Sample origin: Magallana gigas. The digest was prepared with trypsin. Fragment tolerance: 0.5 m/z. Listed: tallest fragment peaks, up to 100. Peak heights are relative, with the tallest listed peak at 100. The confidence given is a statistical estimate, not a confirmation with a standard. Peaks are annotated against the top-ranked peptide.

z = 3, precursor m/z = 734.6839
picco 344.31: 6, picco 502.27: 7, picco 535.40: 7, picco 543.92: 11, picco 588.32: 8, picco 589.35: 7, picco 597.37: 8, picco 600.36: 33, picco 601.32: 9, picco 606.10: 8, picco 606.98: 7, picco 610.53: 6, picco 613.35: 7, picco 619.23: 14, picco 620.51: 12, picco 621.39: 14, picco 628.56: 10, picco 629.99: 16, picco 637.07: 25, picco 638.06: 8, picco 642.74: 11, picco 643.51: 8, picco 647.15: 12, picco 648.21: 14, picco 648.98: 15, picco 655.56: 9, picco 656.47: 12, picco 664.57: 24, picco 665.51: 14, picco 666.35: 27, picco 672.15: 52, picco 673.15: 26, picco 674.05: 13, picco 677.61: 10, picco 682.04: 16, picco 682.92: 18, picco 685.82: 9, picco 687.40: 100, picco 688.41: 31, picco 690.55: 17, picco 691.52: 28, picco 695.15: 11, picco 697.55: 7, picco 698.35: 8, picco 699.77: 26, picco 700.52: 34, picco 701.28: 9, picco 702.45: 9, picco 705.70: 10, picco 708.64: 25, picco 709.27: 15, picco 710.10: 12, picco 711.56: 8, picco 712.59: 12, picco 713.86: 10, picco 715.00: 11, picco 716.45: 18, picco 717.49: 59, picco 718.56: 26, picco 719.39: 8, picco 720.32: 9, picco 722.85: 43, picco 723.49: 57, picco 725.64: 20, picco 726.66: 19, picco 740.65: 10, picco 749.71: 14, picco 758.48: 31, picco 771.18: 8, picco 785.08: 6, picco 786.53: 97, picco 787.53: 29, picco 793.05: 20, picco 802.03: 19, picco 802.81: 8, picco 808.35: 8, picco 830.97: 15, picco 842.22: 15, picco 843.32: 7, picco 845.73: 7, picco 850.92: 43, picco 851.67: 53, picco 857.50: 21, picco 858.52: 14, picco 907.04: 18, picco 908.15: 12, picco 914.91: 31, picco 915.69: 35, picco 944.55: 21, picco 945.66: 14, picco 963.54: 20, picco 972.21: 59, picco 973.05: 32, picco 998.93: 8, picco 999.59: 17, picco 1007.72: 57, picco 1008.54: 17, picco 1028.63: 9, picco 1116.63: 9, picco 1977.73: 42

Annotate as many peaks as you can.
600.36 is y5; 687.40 is y6; 344.31 is y6++; 857.50 is y8; 944.55 is y9; 1116.63 is y11; 637.07 is y12++; 914.91 is y17++; 610.53 is y17+++; 1007.72 is y19++; 502.27 is b5; 543.92 is b10++; 629.99 is b12++; 709.27 is b14++; 758.48 is b15++; 802.03 is b16++; 1028.63 is b20++; 613.35 is b6-H2O; 793.05 is b16-H2O++; 672.15 is y19+++ or y13++; 786.53 is y7 or y15++; 972.21 is y18++ or b19++; 601.32 is y5 isotope; 688.41 is y6 isotope; 858.52 is y8 isotope; 945.66 is y9 isotope

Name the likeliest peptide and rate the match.
1. STANQENNARGDSAVSPDQLK 99%

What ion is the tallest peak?
The peak at m/z 687.40 is the ion y6, which here means the last 6 residues (SPDQLK), charge 1+.

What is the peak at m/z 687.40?
m/z 687.40 corresponds to y6, i.e. the last 6 residues (SPDQLK), charge 1+.

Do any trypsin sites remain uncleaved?
1 found, after R10.